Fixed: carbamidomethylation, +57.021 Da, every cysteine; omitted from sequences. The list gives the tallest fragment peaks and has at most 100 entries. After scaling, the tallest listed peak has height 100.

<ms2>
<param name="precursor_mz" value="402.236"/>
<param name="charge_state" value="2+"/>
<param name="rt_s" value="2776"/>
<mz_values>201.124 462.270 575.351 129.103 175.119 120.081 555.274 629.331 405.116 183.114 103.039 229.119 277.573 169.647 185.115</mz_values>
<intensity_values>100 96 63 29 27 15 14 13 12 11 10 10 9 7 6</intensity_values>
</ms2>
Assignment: DLISSIR, tentative; else DLLSLSR, doubtful
Another sequence also explains some of the peaks.
Measured neutral mass: 802.457 Da
Annotation, assuming the first: 175.119 is y(1), 201.124 is a(2), 229.119 is b(2), 462.270 is y(4), 575.351 is y(5)

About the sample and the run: Sample conditions: material: cell pellet. Proteins were cut into peptides with trypsin. What were the spectra measured on? Q Exactive.